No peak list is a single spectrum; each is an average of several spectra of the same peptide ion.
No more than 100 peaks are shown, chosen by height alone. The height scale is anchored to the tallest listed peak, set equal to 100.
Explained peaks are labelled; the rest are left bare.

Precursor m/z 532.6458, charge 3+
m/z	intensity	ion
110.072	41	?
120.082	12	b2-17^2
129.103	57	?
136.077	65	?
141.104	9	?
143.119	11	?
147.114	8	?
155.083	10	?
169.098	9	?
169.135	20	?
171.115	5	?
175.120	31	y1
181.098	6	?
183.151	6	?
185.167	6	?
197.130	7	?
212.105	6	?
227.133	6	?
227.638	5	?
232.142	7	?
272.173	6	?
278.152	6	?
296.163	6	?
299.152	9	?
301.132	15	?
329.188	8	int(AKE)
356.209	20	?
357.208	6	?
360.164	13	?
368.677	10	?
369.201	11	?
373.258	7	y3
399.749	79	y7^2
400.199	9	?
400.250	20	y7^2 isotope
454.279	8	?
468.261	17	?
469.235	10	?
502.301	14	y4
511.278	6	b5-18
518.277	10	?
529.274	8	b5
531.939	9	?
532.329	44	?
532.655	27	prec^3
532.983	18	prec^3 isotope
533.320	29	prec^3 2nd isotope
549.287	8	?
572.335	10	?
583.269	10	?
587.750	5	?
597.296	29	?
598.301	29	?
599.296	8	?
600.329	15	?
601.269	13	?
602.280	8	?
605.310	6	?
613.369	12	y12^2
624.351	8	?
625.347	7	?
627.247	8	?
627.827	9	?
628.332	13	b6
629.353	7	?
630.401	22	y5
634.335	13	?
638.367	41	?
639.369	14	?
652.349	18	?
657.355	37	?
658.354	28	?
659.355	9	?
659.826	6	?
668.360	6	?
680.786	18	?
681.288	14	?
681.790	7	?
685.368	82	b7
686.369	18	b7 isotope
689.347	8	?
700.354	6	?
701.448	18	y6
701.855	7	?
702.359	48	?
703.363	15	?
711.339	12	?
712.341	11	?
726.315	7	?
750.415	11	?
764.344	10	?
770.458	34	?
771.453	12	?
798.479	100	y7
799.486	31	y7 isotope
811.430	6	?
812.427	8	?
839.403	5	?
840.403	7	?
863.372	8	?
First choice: VRDTGVGIPAKEVVR, very strong, 99%
Calculated monoisotopic mass: 1594.9155 Da | Explained intensity: 33% | Bonds covered: 10 of 14 | From protein: Sensor histidine kinase RcsC (rcsC, P0DMC5) | Location: 621-635 | Taxon: Escherichia coli

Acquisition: Taxonomy: Escherichia coli. Fragmentation | HCD.